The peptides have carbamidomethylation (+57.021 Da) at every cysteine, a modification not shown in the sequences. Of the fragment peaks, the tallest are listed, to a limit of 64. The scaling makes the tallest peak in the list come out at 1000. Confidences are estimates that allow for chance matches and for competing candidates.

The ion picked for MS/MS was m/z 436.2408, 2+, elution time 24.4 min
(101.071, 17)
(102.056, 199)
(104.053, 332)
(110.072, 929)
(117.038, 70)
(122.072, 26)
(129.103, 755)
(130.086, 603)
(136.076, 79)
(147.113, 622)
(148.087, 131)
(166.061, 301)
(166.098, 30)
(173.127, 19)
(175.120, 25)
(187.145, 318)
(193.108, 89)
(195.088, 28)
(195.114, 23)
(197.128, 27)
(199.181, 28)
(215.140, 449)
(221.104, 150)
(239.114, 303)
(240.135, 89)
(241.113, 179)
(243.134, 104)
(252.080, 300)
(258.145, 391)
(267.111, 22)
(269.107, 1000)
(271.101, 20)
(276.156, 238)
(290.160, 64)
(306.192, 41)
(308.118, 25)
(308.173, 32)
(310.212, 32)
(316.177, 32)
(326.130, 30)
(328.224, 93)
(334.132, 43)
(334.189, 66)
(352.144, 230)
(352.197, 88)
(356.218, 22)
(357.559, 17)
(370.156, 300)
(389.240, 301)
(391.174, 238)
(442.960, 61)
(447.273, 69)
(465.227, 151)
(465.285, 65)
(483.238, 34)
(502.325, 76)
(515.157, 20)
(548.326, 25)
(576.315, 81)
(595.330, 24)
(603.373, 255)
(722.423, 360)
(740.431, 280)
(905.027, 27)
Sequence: MHTILEK (confidence 0.99)
Modified residues: none
Calculated mass: 870.4633 Da
Explained intensity: 81%
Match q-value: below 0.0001
From protein: Sulfide dehydrogenase subunit beta (sudB, A0A0B7GTU7)
Location: 1-7
Precursor neutral mass: 870.467 Da
Assigned peaks: imm. E = 102.06, imm. M = 104.05, imm. H = 110.07, y1-H2O = 129.10, y1-NH3 = 130.09, y1 = 147.11, int TI-CO = 187.15, int TI-H2O = 197.13, int TI = 215.14, int HT-H2O = 221.10, int HT = 239.11, a2 = 241.11, int LE = 243.13, y2-H2O = 258.15, b2 = 269.11, y2 = 276.16, int TIL-H2O = 310.21, int TIL = 328.22, int HTI-H2O = 334.19, b3-H2O = 352.14, int HTI = 352.20, int ILE = 356.22, b3 = 370.16, y3 = 389.24, b4-H2O = 465.23, int HTIL = 465.29, b4 = 483.24, y4 = 502.33, y5 = 603.37, y6-H2O = 722.42, y6 = 740.43

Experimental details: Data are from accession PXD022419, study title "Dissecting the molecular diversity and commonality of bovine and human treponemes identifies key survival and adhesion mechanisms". Proteins were digested with trypsin. These spectra were measured on Q Exactive.